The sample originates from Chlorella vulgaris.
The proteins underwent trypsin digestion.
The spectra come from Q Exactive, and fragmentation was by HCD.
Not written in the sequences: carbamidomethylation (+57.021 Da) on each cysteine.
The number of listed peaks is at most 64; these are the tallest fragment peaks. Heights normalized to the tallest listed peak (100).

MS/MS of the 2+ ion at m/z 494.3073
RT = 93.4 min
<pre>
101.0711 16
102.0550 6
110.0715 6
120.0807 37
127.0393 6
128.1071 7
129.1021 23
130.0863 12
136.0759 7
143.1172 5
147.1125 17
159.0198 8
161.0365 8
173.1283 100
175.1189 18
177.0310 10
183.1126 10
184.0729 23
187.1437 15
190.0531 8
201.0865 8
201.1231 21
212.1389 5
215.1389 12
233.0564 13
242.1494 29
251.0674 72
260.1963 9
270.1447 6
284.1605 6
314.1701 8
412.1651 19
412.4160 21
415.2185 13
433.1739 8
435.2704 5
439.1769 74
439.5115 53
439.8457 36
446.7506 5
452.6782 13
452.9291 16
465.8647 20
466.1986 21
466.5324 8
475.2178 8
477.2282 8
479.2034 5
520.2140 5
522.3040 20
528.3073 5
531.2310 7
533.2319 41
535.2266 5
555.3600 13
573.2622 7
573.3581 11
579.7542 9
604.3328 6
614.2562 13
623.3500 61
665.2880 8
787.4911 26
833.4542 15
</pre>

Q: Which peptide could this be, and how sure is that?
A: TVTIAEILK, firm, 98%

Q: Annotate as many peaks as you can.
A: {"147.1125": "y1", "260.1963": "y2", "573.3581": "y5", "787.4911": "y7", "201.1231": "b2", "129.1021": "y1-H2O", "130.0863": "y1-NH3", "435.2704": "y8-NH3²⁺", "183.1126": "b2-H2O", "284.1605": "b3-H2O", "173.1283": "a2", "314.1701": "int IAE", "415.2185": "int TIAE", "102.0550": "E immonium"}

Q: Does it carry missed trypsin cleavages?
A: No missed sites.

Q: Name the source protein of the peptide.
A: DNA/RNA-binding protein Alba-like domain-containing protein (D9Q98_004897, A0A9D4YWH0), residues 128 to 136.

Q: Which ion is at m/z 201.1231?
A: m/z 201.1231 is b2: the first 2 residues (TV), charge 1+.